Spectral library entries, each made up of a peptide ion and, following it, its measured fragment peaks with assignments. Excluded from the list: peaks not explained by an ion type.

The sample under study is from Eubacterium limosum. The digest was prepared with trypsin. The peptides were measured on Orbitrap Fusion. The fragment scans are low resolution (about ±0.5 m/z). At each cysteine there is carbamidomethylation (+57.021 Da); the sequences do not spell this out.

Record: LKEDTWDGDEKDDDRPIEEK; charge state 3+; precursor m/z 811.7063
444.02 <2998> = y7++
486.24 <2825> = b4
687.46 <5649> = y11++
773.57 <8237> = y13++ or b6
774.47 <10000> = b13++
886.43 <2491> = y7
888.40 <3281> = b7
924.12 <6899> = y15++
974.68 <1957> = y16++
1032.23 <7100> = y17++
1079.94 <6230> = b18++
1096.65 <5830> = y18++
1160.86 <1921> = y19++
ID confidence: confident, 99%

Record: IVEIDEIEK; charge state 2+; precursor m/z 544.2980
185.19 <1624> = a2
213.18 <2329> = b2
342.25 <805> = b3
427.34 <201> = a4
455.37 <522> = b4
518.33 <383> = y4
535.08 <1429> = precursor-H2O++
570.41 <209> = b5
633.40 <1259> = y5
634.43 <241> = y5 isotope
746.44 <1801> = y6
747.41 <473> = y6 isotope
857.50 <201> = y7-H2O
858.47 <800> = y7-NH3
859.43 <399> = y7-NH3 isotope
875.48 <10000> = y7
876.53 <4028> = y7 isotope
941.49 <252> = b8
942.48 <159> = b8 isotope
974.52 <343> = y8
975.57 <184> = y8 isotope
ID confidence: confident, 99%

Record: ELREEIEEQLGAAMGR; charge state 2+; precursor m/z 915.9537
562.36 <320> = y6
770.49 <412> = b6
795.07 <502> = y14++
803.48 <767> = y8
804.35 <417> = y8 isotope
851.47 <4827> = y15++
899.50 <1268> = b7
900.49 <286> = b7 isotope
907.17 <10000> = precursor-H2O++
932.49 <1476> = y9
1010.60 <444> = b8-H2O
1028.52 <810> = b8
1061.69 <682> = y10
1138.67 <287> = b9-H2O
1139.75 <232> = b9-H2O isotope
1156.59 <308> = b9
1174.69 <984> = y11
1175.66 <338> = y11 isotope
1269.76 <265> = b10
1303.79 <306> = y12
1326.67 <241> = b11
1432.77 <936> = y13
1433.74 <364> = y13 isotope
1656.83 <266> = b15
ID confidence: confident, 99%